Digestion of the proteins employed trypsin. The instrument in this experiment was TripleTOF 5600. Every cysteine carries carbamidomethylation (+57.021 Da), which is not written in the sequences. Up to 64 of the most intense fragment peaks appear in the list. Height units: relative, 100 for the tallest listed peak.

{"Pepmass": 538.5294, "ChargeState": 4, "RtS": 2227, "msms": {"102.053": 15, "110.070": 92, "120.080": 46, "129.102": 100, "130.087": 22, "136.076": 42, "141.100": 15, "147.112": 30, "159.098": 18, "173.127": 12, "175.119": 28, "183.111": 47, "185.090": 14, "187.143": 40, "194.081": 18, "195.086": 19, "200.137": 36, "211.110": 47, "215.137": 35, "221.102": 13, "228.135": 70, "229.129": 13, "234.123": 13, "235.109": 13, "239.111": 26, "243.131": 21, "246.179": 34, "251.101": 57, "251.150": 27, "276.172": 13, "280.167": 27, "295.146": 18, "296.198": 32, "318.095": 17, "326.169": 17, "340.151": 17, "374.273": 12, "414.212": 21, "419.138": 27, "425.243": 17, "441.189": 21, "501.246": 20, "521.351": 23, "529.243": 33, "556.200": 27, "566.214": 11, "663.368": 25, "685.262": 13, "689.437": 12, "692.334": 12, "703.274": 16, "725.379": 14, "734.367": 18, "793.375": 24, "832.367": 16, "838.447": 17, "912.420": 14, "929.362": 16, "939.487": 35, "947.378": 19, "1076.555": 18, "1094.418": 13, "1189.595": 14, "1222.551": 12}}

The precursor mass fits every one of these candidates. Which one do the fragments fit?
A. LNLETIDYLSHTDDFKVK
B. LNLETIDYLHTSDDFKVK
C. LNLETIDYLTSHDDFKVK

Candidate B, LNLETIDYLHTSDDFKVK. Matched fragment ions of the b and y series: 7 for A, 9 for B and 7 for C.

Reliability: confident
Interpreted peaks:
m/z 110.070: immonium H
m/z 120.080: immonium F
m/z 129.102: y1-H2O
m/z 130.087: y1-NH3
m/z 136.076: immonium Y
m/z 147.112: y1
m/z 200.137: a2
m/z 211.110: b2-NH3
m/z 228.135: b2
m/z 246.179: y2
m/z 318.095: internal-SDD
m/z 374.273: y3
m/z 521.351: y4
m/z 529.243: internal-DYLH
m/z 692.334: b12-NH3^2
m/z 734.367: y12^2
m/z 838.447: y7
m/z 939.487: y8
m/z 1076.555: y9